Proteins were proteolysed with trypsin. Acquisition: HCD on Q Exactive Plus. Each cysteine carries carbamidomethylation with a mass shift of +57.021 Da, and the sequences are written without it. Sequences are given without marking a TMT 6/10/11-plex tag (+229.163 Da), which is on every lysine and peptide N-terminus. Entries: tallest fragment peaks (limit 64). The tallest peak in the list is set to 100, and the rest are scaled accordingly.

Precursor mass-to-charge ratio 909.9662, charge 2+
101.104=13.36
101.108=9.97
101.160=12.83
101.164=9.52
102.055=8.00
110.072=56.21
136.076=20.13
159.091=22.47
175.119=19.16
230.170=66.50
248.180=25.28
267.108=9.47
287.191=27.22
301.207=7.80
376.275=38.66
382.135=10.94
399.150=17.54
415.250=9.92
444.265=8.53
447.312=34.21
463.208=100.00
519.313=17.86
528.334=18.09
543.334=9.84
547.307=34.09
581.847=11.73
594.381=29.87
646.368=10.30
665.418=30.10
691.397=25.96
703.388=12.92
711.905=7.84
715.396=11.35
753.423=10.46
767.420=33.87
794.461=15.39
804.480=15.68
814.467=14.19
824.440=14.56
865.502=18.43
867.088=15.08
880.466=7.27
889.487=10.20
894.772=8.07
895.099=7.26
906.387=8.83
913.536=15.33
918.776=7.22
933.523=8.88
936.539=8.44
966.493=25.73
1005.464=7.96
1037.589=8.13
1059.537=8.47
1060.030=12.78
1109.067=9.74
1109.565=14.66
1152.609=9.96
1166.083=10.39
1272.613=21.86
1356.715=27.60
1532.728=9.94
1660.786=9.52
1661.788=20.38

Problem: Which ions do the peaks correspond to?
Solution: y1 +R (175.12), y4 +AGC (463.21), y8 (906.39), y9 +V (1005.46), y12 +PAV (1272.61), y14 +PY (1532.73), b1 +G (287.19), b3 +PY (547.31), b5 +PA (715.40), b6 +V (814.47), b7 +V (913.54), b11 (1356.72), a3 (519.31), immonium Y (136.08), immonium W (159.09), cleaved tag (230.17)

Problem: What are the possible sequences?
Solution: GPYPAVVWAADAGCR (prob. 99%)

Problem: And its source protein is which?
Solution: Uncharacterized protein (E8L03_16735, A0ABX6NIK7), residues 290 to 304 (not unique: other genes encoding it, 1).

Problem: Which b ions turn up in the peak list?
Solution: b1, b3, b5, b6, b7 and b11.

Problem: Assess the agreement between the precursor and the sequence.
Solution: Computed m/z 909.9616, giving +5.1 ppm error.

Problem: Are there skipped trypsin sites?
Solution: Zero.